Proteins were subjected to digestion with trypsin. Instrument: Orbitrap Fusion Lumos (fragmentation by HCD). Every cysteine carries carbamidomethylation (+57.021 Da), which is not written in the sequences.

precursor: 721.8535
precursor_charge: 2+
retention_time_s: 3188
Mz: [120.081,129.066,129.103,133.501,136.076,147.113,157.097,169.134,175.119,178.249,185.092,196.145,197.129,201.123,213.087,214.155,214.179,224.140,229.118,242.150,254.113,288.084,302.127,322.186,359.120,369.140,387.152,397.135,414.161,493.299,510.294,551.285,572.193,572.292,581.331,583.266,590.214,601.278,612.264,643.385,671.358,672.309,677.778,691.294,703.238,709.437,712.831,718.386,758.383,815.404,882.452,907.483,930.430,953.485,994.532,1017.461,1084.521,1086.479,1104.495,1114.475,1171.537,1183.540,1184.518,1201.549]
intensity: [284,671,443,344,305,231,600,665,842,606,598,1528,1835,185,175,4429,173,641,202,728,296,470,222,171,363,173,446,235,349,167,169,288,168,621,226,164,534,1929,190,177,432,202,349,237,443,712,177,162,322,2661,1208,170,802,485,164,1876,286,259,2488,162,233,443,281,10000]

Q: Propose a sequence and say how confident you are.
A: QIPSSDGSVSYFR
Est. probability: 99%

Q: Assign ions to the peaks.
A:
imm F	120.081
imm Y	136.076
int(PS-CO)	157.097
y1	175.119
int(PS)	185.092
a2	214.155
b2-H2O	224.140
b2	242.150
y2	322.186
int(PSSD)	387.152
y11++	601.278
y5	671.358
y6	758.383
y7	815.404
y8	930.430
y9	1017.461
y10-H2O	1086.479
y10	1104.495
y11-H2O	1183.540
y11-NH3	1184.518
y11	1201.549

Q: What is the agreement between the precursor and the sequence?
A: Compared with the calculated m/z (721.8492), the error amounts to +6.0 ppm.

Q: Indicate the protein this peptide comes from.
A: Uncharacterized protein (Moth_0321, Q2RLN4), residues 196 to 208; number of other genes with the same peptide: 1.

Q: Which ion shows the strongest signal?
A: m/z 1201.549 is labelled y11, which refers to the last 11 residues (PSSDGSVSYFR), charge 1+.

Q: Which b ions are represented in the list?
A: b2.